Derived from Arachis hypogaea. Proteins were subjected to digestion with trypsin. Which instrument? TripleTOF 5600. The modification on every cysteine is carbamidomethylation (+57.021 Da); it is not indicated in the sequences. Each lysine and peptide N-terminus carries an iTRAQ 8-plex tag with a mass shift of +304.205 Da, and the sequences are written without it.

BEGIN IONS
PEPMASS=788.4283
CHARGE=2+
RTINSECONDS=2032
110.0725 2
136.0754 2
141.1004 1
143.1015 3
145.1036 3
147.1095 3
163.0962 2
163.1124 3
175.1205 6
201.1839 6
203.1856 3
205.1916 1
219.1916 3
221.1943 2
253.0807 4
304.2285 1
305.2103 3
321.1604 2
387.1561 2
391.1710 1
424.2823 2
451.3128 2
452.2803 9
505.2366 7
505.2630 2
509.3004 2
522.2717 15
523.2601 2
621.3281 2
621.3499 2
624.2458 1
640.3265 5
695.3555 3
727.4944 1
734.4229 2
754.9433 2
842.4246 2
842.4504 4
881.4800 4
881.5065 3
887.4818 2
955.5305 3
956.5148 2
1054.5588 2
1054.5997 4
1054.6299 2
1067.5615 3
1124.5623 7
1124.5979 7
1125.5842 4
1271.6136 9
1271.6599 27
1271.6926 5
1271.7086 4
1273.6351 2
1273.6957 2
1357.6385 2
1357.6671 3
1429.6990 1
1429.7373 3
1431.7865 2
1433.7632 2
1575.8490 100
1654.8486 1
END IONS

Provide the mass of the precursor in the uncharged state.
Mass (neutral) 1574.842 Da, computed as (m/z − 1.00728) × 2.

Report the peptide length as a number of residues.
11 residues in total.

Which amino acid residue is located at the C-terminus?
R (arginine).

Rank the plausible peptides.
FGGEFLVPSYR, probability 99%

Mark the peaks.
y1 175.1205
y4 522.2717
y5 621.3281
y6 734.4229
y7 881.4800
y9 1067.5615
y10 1124.5623
b1 452.2803
b2 509.3004
b4 695.3555
b5 842.4246
b6 955.5305
b7 1054.5997
y2-NH3 321.1604
y4-NH3 505.2366
a1 424.2823
parent 1575.8490
imm Y 136.0754
cleaved tag 305.2103

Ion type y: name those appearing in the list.
y1, y4, y5, y6, y7, y9 and y10.

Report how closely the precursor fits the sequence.
Theoretical m/z = 788.4273, thus error = +1.3 ppm.

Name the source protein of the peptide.
33 kDa subunit of oxygen evolving system of photosystem II (Ahy_A07g031238, A0A445C3D7), residues 430 to 440; the same sequence is also encoded elsewhere (other genes: 3).